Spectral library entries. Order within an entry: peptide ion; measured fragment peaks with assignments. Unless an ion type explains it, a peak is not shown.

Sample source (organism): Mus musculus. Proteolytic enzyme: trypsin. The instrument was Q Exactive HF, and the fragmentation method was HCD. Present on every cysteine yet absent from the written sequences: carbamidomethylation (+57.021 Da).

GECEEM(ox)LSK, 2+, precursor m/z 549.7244
x: 147.113 intensity: 31.0 ann: y1;
x: 159.077 intensity: 100.0 ann: a2;
x: 187.071 intensity: 45.0 ann: b2;
x: 216.136 intensity: 9.8 ann: y2-H2O;
x: 234.145 intensity: 45.5 ann: y2;
x: 239.126 intensity: 15.1 ann: y4-NH3 2+;
x: 347.101 intensity: 8.8 ann: b3;
x: 347.231 intensity: 19.7 ann: y3;
x: 419.126 intensity: 15.3 ann: int. ECE;
x: 424.695 intensity: 9.5 ann: y7-CH4SO 2+;
x: 430.267 intensity: 9.1 ann: y4-CH4SO;
x: 447.689 intensity: 15.7 ann: y7-H2O 2+;
x: 456.694 intensity: 46.8 ann: y7 2+;
x: 494.265 intensity: 13.1 ann: y4;
x: 559.308 intensity: 15.8 ann: y5-CH4SO;
x: 566.160 intensity: 15.0 ann: int. CEEM(ox);
x: 605.297 intensity: 7.9 ann: y5-H2O;
x: 623.305 intensity: 46.5 ann: y5;
x: 688.352 intensity: 20.9 ann: y6-CH4SO;
x: 734.339 intensity: 19.1 ann: y6-H2O;
x: 752.352 intensity: 45.4 ann: y6;
x: 848.388 intensity: 51.5 ann: y7-CH4SO;
x: 912.382 intensity: 60.1 ann: y7
Match confidence: very strong, 99%

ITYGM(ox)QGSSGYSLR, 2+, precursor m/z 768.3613
x: 175.119 intensity: 17.4 ann: y1;
x: 187.144 intensity: 26.2 ann: a2;
x: 197.128 intensity: 14.5 ann: b2-H2O;
x: 205.064 intensity: 10.9 ann: int. GM(ox);
x: 215.139 intensity: 25.9 ann: b2;
x: 221.092 intensity: 5.9 ann: int. YG;
x: 237.123 intensity: 19.6 ann: int. TY-CO;
x: 247.109 intensity: 4.8 ann: int. TY-H2O;
x: 265.117 intensity: 4.7 ann: int. TY;
x: 276.102 intensity: 5.7 ann: int. M(ox)Q;
x: 288.202 intensity: 5.9 ann: y2;
x: 304.129 intensity: 5.0 ann: int. TYG-H2O;
x: 322.139 intensity: 10.0 ann: int. TYG;
x: 333.123 intensity: 7.0 ann: int. GM(ox)Q;
x: 360.191 intensity: 8.8 ann: b3-H2O;
x: 368.127 intensity: 12.2 ann: int. YGM(ox);
x: 375.234 intensity: 17.5 ann: y3;
x: 435.223 intensity: 6.1 ann: b4;
x: 468.729 intensity: 5.5 ann: y9-H2O 2+;
x: 496.187 intensity: 4.7 ann: int. YGM(ox)Q;
x: 518.261 intensity: 3.5 ann: b5-CH4SO;
x: 538.297 intensity: 5.6 ann: y4;
x: 542.736 intensity: 4.6 ann: y10-NH3 2+;
x: 547.765 intensity: 9.1 ann: y11-CH4SO 2+;
x: 551.251 intensity: 7.4 ann: y10 2+;
x: 579.766 intensity: 4.6 ann: y11 2+;
x: 595.319 intensity: 18.7 ann: y5;
x: 629.296 intensity: 13.4 ann: y12-CH4SO 2+;
x: 652.293 intensity: 2.7 ann: y12-H2O 2+;
x: 652.787 intensity: 3.8 ann: y12-NH3 2+;
x: 661.297 intensity: 14.3 ann: y12 2+;
x: 679.819 intensity: 6.7 ann: y13-CH4SO 2+;
x: 682.351 intensity: 28.8 ann: y6;
x: 702.811 intensity: 3.3 ann: y13-H2O 2+;
x: 711.812 intensity: 5.3 ann: y13 2+;
x: 736.362 intensity: 6.1 ann: precursor-CH4SO 2+;
x: 808.393 intensity: 3.5 ann: y8-H2O;
x: 826.405 intensity: 100.0 ann: y8;
x: 936.453 intensity: 6.1 ann: y9-H2O;
x: 937.437 intensity: 21.4 ann: y9-NH3;
x: 954.464 intensity: 72.4 ann: y9;
x: 1037.505 intensity: 11.0 ann: y10-CH4SO;
x: 1094.521 intensity: 47.9 ann: y11-CH4SO;
x: 1101.499 intensity: 11.5 ann: y10;
x: 1141.499 intensity: 5.3 ann: y11-NH3;
x: 1158.520 intensity: 46.5 ann: y11;
x: 1257.584 intensity: 26.7 ann: y12-CH4SO;
x: 1321.586 intensity: 22.6 ann: y12;
x: 1422.620 intensity: 6.6 ann: y13
Match confidence: very strong, 99%

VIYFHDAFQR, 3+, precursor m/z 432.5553
x: 175.119 intensity: 22.7 ann: y1;
x: 185.165 intensity: 74.4 ann: a2;
x: 213.159 intensity: 11.0 ann: b2;
x: 249.160 intensity: 14.5 ann: int. IY-CO;
x: 253.092 intensity: 12.0 ann: int. HD;
x: 257.139 intensity: 4.2 ann: int. FH-CO;
x: 276.135 intensity: 5.2 ann: int. FQ;
x: 277.156 intensity: 7.6 ann: int. IY;
x: 285.133 intensity: 15.5 ann: int. FH;
x: 286.149 intensity: 6.2 ann: y2-NH3;
x: 303.178 intensity: 4.1 ann: y2;
x: 387.188 intensity: 100.0 ann: y6 2+;
x: 400.160 intensity: 3.8 ann: int. FHD;
x: 448.197 intensity: 8.7 ann: int. YFH;
x: 450.245 intensity: 8.4 ann: y3;
x: 460.722 intensity: 28.0 ann: y7 2+;
x: 521.283 intensity: 39.6 ann: y4;
x: 542.254 intensity: 25.1 ann: y8 2+;
x: 563.228 intensity: 3.3 ann: int. YFHD;
x: 598.797 intensity: 6.7 ann: y9 2+;
x: 619.280 intensity: 3.4 ann: y5-NH3;
x: 636.309 intensity: 83.5 ann: y5;
x: 773.367 intensity: 59.1 ann: y6;
x: 920.437 intensity: 22.0 ann: y7;
x: 1083.504 intensity: 3.3 ann: y8
Match confidence: very strong, 99%

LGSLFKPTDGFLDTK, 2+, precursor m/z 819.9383
x: 147.113 intensity: 15.6 ann: y1;
x: 171.113 intensity: 10.4 ann: b2;
x: 173.129 intensity: 4.5 ann: int. SL-CO;
x: 201.124 intensity: 4.2 ann: int. SL;
x: 230.150 intensity: 9.8 ann: a3;
x: 233.166 intensity: 4.0 ann: int. LF-CO;
x: 240.135 intensity: 20.7 ann: b3-H2O;
x: 248.160 intensity: 49.8 ann: y2;
x: 258.145 intensity: 37.2 ann: b3;
x: 261.160 intensity: 5.5 ann: int. LF;
x: 276.171 intensity: 28.9 ann: int. FK;
x: 314.136 intensity: 3.7 ann: int. PTD;
x: 343.234 intensity: 16.8 ann: a4;
x: 353.218 intensity: 12.9 ann: b4-H2O;
x: 363.187 intensity: 17.4 ann: y3;
x: 371.229 intensity: 10.3 ann: b4;
x: 405.213 intensity: 13.6 ann: int. GSLF;
x: 476.270 intensity: 9.1 ann: y4;
x: 500.289 intensity: 8.9 ann: b5-H2O;
x: 518.223 intensity: 3.4 ann: int. PTDGF;
x: 561.297 intensity: 4.7 ann: y10 2+;
x: 631.309 intensity: 6.0 ann: int. PTDGFL;
x: 646.397 intensity: 4.5 ann: b6;
x: 680.362 intensity: 23.5 ann: y6;
x: 696.369 intensity: 3.6 ann: b13 2+;
x: 763.390 intensity: 5.1 ann: y14 2+;
x: 795.396 intensity: 5.8 ann: y7;
x: 810.944 intensity: 4.1 ann: precursor-H2O 2+;
x: 896.430 intensity: 5.8 ann: y8;
x: 959.519 intensity: 6.4 ann: b9;
x: 975.480 intensity: 14.2 ann: y9-H2O;
x: 993.488 intensity: 100.0 ann: y9;
x: 1016.553 intensity: 4.1 ann: b10;
x: 1103.586 intensity: 3.1 ann: y10-H2O;
x: 1104.586 intensity: 3.5 ann: y10-H2O isotope;
x: 1121.584 intensity: 25.3 ann: y10;
x: 1163.610 intensity: 8.1 ann: b11;
x: 1268.659 intensity: 16.4 ann: y11;
x: 1391.718 intensity: 12.6 ann: b13
Match confidence: very strong, 99%

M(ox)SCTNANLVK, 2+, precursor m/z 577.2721
x: 147.113 intensity: 100.0 ann: y1;
x: 171.077 intensity: 13.5 ann: b2-CH4SO;
x: 186.088 intensity: 10.0 ann: int. NA;
x: 207.080 intensity: 65.8 ann: a2;
x: 235.075 intensity: 42.7 ann: b2;
x: 246.181 intensity: 54.5 ann: y2;
x: 299.174 intensity: 7.1 ann: int. ANL;
x: 300.131 intensity: 11.4 ann: int. NAN;
x: 331.107 intensity: 13.8 ann: b3-CH4SO;
x: 359.267 intensity: 19.1 ann: y3;
x: 395.104 intensity: 25.2 ann: b3;
x: 401.176 intensity: 7.1 ann: int. TNAN;
x: 413.214 intensity: 9.3 ann: int. NANL;
x: 473.307 intensity: 24.4 ann: y4;
x: 494.753 intensity: 7.5 ann: y9-H2O 2+;
x: 544.345 intensity: 43.5 ann: y5;
x: 568.758 intensity: 11.6 ann: precursor-NH3 2+;
x: 658.390 intensity: 57.6 ann: y6;
x: 731.282 intensity: 8.2 ann: b7-CH4SO;
x: 759.435 intensity: 84.4 ann: y7;
x: 795.278 intensity: 10.4 ann: b7;
x: 902.446 intensity: 9.5 ann: y8-NH3;
x: 908.361 intensity: 10.5 ann: b8;
x: 919.465 intensity: 58.4 ann: y8;
x: 1006.500 intensity: 51.7 ann: y9
Match confidence: very strong, 99%

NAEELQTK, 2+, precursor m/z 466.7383
x: 147.113 intensity: 25.9 ann: y1;
x: 158.093 intensity: 100.0 ann: a2;
x: 169.061 intensity: 16.1 ann: b2-NH3;
x: 186.088 intensity: 54.6 ann: b2;
x: 201.087 intensity: 18.6 ann: int. AE;
x: 230.150 intensity: 14.6 ann: y2-H2O;
x: 242.151 intensity: 11.9 ann: int. LQ;
x: 248.161 intensity: 42.9 ann: y2;
x: 315.131 intensity: 13.8 ann: b3;
x: 358.208 intensity: 26.1 ann: y3-H2O;
x: 359.195 intensity: 21.8 ann: y3-NH3;
x: 372.175 intensity: 13.7 ann: int. EEL;
x: 376.221 intensity: 20.3 ann: y3;
x: 401.200 intensity: 16.6 ann: y7-NH3 2+;
x: 489.305 intensity: 29.2 ann: y4;
x: 600.332 intensity: 19.7 ann: y5-H2O;
x: 618.350 intensity: 65.7 ann: y5;
x: 747.390 intensity: 64.1 ann: y6;
x: 818.423 intensity: 35.9 ann: y7
Match confidence: very strong, 99%